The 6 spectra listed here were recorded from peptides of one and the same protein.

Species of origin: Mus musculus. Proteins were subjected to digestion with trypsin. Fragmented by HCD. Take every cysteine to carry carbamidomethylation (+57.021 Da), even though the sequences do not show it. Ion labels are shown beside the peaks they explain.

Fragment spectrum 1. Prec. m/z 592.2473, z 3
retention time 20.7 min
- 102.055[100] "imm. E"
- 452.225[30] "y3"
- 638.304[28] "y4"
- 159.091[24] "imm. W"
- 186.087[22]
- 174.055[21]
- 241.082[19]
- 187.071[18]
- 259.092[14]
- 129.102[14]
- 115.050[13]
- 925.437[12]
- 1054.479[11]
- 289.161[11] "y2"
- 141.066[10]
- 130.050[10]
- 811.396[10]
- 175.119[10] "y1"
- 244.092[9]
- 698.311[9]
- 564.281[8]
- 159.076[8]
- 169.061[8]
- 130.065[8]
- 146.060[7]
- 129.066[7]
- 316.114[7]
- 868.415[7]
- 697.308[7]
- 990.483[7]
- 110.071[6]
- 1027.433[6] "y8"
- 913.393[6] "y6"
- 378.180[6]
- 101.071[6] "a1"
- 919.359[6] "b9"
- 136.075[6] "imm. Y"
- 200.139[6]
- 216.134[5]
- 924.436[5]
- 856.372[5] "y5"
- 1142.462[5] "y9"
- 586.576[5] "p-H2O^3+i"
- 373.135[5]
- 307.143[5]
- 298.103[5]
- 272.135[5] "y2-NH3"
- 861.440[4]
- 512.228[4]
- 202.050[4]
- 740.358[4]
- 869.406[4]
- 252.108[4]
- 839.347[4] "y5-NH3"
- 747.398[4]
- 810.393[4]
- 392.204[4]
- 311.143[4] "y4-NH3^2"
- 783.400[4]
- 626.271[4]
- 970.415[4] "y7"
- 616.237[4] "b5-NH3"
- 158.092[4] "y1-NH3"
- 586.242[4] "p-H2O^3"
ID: QCSKEDGGGW[+31.9898]WYNR
Probability correct: 0.90

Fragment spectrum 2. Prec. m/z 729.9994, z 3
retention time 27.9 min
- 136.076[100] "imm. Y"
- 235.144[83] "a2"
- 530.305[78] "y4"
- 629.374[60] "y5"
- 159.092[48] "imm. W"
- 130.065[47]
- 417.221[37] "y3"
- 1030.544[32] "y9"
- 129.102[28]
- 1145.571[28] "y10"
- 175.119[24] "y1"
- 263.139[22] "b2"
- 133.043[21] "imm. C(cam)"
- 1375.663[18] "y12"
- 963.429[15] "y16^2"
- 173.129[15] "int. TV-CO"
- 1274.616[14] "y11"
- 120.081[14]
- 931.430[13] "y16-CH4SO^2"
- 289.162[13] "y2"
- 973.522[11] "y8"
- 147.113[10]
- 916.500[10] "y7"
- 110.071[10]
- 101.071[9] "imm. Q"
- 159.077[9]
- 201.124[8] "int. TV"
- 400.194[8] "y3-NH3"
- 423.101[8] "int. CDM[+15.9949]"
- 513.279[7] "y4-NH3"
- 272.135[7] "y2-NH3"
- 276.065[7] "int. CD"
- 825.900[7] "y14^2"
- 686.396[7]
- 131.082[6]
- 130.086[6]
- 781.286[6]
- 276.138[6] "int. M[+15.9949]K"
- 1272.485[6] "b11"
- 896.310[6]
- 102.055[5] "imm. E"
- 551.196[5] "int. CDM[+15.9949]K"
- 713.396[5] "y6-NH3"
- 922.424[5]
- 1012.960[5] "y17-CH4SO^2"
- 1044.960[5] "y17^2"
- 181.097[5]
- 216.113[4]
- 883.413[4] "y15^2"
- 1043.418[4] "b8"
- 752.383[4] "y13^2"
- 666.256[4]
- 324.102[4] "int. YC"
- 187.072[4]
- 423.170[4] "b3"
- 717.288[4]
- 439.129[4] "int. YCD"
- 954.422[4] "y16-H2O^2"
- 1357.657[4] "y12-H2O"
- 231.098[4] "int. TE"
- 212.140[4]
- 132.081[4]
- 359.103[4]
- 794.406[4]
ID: VYCDM[+15.9949]KTEN[+0.9840]GGWTVIQNR
Probability correct: 0.99

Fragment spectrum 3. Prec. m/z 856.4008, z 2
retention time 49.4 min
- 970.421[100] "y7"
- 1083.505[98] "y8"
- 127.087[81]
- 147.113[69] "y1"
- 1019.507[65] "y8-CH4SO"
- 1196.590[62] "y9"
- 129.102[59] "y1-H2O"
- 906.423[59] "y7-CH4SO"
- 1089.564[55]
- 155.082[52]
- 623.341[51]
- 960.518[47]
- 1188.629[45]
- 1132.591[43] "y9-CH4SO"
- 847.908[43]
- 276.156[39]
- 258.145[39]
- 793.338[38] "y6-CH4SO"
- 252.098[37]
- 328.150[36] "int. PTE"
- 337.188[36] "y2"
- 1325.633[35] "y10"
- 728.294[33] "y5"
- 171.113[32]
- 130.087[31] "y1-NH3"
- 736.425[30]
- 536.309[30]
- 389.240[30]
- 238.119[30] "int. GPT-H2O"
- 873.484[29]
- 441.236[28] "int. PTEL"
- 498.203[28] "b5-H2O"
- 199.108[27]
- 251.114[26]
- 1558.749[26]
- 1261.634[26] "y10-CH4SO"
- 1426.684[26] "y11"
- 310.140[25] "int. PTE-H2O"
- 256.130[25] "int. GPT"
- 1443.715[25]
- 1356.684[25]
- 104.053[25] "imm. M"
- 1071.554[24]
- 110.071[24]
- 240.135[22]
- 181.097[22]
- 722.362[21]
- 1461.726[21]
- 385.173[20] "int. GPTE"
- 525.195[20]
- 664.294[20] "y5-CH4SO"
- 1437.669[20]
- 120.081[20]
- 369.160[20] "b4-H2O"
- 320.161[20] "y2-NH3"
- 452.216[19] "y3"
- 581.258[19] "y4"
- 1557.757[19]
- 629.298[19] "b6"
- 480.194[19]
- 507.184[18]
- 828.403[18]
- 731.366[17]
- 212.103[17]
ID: MGPTELLIEM[+15.9949]EDW[+3.9949]K
Probability correct: 0.90

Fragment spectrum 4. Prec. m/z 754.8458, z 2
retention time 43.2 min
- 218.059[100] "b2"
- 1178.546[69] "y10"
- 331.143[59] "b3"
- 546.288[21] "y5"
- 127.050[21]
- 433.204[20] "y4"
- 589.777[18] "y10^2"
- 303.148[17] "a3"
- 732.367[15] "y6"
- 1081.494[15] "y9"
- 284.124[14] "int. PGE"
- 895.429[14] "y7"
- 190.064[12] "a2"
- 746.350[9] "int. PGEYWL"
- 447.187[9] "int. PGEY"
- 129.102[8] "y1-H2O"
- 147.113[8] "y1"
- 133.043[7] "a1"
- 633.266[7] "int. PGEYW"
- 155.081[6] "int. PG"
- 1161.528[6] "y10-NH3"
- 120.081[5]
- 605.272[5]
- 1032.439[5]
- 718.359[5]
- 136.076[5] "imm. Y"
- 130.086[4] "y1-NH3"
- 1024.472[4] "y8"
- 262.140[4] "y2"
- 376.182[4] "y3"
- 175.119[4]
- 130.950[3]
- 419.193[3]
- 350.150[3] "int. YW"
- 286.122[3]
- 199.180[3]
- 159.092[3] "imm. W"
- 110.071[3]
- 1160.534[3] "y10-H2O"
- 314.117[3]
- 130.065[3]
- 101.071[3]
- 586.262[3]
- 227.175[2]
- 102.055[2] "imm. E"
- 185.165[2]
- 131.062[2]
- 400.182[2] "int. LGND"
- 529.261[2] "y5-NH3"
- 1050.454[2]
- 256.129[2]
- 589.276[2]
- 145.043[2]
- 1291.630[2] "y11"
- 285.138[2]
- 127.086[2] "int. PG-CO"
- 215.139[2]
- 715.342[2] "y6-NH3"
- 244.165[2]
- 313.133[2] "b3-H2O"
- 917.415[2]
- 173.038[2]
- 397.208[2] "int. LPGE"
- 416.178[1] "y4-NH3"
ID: CGLPGEYWLGNDK
Probability correct: 0.99

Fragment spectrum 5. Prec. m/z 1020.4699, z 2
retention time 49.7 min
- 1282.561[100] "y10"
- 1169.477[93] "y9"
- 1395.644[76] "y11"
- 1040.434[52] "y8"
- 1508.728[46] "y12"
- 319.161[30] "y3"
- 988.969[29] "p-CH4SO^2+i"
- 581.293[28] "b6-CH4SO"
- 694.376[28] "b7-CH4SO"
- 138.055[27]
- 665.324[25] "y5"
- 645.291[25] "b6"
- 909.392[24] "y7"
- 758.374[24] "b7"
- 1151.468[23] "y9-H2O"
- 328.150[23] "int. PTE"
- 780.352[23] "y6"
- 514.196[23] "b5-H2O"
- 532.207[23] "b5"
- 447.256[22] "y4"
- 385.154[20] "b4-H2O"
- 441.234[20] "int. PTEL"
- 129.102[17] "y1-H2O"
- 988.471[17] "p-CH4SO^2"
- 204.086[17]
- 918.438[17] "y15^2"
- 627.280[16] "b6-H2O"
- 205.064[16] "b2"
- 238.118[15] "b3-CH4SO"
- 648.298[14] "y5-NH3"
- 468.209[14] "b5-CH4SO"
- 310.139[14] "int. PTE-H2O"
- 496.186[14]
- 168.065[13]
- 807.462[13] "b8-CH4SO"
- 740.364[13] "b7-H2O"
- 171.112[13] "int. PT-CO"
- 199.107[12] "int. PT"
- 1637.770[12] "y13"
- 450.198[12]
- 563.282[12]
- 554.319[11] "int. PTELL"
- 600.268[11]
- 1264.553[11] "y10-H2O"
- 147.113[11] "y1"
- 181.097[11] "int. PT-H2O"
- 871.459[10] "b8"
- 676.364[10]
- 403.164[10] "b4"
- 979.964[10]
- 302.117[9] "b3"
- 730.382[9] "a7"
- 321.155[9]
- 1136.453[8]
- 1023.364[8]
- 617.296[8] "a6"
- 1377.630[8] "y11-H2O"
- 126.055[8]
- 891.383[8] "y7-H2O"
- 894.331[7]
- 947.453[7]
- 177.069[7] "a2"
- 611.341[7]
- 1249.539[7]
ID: M[+15.9949]GPTELLIEMEDW[+31.9898]KGDK
Probability correct: 0.90

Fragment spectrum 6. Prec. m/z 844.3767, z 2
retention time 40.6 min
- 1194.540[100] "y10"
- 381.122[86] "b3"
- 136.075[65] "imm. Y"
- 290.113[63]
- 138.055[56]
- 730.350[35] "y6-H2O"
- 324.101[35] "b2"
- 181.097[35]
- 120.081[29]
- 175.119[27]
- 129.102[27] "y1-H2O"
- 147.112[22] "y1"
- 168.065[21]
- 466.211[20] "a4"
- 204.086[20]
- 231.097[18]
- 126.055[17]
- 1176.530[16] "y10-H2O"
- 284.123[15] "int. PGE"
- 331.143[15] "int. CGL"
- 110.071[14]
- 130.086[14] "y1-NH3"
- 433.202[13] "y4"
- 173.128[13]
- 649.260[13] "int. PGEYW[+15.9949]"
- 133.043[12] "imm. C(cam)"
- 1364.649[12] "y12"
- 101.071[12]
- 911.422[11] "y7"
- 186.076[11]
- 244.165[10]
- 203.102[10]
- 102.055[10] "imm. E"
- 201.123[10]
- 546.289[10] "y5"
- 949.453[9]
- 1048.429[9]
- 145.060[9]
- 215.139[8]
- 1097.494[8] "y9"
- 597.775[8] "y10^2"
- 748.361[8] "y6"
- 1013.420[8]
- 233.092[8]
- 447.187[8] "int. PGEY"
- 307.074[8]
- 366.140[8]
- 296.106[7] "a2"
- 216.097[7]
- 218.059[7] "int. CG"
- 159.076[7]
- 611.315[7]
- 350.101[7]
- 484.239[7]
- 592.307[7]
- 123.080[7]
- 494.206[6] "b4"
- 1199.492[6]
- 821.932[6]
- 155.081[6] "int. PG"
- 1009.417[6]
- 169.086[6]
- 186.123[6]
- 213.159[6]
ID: YCGLPGEYW[+15.9949]LGNDK
Probability correct: 0.90

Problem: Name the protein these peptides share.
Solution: Fibrinogen beta chain (Fgb, Q8K0E8).

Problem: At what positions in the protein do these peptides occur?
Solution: VYCDMKTENGGWTVIQNR (258-275), YCGLPGEYWLGNDK (305-318), CGLPGEYWLGNDK (306-318), MGPTELLIEMEDWK (325-338), MGPTELLIEMEDWKGDK (325-341), QCSKEDGGGWWYNR (413-426).

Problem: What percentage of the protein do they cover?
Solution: Covered: 63 of 481 residues = 13%.